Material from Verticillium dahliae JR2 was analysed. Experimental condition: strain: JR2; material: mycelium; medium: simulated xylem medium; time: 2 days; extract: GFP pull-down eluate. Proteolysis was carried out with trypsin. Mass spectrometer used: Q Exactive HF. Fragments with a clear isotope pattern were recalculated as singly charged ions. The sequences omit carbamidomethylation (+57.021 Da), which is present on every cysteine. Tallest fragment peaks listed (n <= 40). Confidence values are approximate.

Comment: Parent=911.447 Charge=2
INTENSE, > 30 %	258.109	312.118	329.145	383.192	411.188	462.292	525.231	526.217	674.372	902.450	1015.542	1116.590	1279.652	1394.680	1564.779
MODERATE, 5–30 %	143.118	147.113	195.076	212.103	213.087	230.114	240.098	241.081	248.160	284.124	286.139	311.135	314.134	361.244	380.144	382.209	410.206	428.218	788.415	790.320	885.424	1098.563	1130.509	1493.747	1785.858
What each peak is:
y1 +K 147.113
y2 +T 248.160
y3 +L 361.244
y4 +T 462.292
y6 +PD 674.372
y7 +N 788.415
y8 +N 902.450
y9 +L 1015.542
y10 +T 1116.590
y11 +Y 1279.652
y12 +D 1394.680
y13 +V 1493.747
y14 +A 1564.779
b2 +QE 258.109
b3 +A 329.145
b4 +V 428.218
y8-NH3 885.424
b2-H2O 240.098
b2-NH3 241.081
b3-H2O 311.135
b3-NH3 312.118
b4-H2O 410.206
b4-NH3 411.188
b5-H2O 525.231
b5-NH3 526.217
b7-NH3 790.320
b10-H2O 1130.509
a2 230.114
internal-NP 212.103
internal-PD 213.087
internal-AVD 286.139
internal-PDT 314.134
internal-DYT 380.144
Putative peptide: QEAVDYTLNNPDTLTK
Confidence: 0.99
PTMs: none | Formula: C78H124N20O30 | Theoretical neutral mass: 1820.8792 Da